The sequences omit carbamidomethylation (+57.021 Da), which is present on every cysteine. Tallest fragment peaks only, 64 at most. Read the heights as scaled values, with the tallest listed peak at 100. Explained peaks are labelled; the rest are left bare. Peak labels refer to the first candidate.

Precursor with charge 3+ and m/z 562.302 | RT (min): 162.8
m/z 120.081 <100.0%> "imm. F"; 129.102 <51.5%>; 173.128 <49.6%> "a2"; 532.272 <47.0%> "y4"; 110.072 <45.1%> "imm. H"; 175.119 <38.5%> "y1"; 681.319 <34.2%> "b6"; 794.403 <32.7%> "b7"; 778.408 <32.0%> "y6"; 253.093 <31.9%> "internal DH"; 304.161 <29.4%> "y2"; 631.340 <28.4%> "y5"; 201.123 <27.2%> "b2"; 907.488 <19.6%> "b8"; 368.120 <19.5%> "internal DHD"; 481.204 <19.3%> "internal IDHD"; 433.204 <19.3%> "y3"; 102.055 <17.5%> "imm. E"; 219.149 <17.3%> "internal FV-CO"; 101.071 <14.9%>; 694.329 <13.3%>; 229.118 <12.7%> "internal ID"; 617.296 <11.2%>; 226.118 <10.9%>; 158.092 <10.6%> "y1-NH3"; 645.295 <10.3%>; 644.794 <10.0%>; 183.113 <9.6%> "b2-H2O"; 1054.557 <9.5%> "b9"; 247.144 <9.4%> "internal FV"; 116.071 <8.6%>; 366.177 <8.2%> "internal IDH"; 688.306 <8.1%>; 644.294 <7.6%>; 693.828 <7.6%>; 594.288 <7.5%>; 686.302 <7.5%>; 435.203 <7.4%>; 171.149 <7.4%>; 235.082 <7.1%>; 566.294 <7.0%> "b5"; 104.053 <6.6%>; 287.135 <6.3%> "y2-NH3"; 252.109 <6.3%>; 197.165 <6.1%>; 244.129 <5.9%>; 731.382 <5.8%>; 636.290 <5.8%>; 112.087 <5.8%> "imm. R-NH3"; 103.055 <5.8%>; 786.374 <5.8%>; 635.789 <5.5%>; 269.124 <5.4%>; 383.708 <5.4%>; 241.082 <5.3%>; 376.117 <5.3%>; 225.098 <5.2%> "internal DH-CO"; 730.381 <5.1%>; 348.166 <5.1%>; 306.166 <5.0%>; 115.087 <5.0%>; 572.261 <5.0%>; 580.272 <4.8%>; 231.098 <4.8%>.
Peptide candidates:
1. SIIDHDIIFVVEER [secure]
Modifications: none; Formula: C76H121N19O24; Monoisotopic mass: 1683.8832 Da; Cleavages seen: 10 of 13; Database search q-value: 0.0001; From protein: Vitellogenin domain-containing protein (Bm14109, A0A4E9FEZ1); Residues: 2861-2874; Species: Brugia malayi; Observed mass: 1683.884 Da
Probably mixed in: KLMEDLQVEEDKVNHMER, 4+, precursor 561.53. Ions: y3 435.203, y4 572.261, b5 617.296, y5 686.302, b6 730.381

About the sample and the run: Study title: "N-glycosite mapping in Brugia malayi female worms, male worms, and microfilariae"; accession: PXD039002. The sample under study is from Brugia malayi. Sample conditions: material: whole worms; time: adult male; treatment: PNGase F deglycosylation in 18O water; extract: total tryptic peptides (no enrichment). Peptides were produced with trypsin as the protease. MS instrument: Q Exactive.